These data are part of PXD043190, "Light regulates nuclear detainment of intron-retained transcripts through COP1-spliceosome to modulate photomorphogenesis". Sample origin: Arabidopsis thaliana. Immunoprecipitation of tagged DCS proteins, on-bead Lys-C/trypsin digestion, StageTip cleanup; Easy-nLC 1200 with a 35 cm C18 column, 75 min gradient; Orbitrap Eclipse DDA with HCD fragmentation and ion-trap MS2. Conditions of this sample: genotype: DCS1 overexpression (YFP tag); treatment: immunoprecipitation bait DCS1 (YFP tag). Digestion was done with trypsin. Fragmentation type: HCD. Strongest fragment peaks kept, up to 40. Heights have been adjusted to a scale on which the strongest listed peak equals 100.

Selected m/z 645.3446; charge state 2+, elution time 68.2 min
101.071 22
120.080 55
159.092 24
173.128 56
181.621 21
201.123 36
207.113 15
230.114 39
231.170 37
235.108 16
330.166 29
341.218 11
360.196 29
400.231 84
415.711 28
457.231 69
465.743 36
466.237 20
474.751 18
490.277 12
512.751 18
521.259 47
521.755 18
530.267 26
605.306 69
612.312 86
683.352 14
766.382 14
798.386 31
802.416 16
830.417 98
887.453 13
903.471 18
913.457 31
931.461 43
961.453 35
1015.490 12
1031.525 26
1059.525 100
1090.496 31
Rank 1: FSVRDPQTQVL
How sure: 99%
Modified residues: none; Formula: C57H92N16O18; Error: -2.2 ppm; Cleavages seen: 6 of 10; Residues the ladder does not order: F1-S2, V3-R4, P6-Q7, V10-L11
Annotated peaks: y2 (231.17); b2 (235.11); b4 (490.28); b5 (605.31); b7 (830.42); b7(2+) (415.71); b8 (931.46); b8(2+) (466.24); b9 (1059.53); b9(2+) (530.27); y3-H2O (341.22); b8-H2O (913.46); b8-H2O(2+) (457.23); b9-H2O(2+) (521.26); b9-NH3(2+) (521.76); a2 (207.11); a8 (903.47); a9 (1031.53); internal QT (230.11); Q immonium (101.07); F immonium (120.08)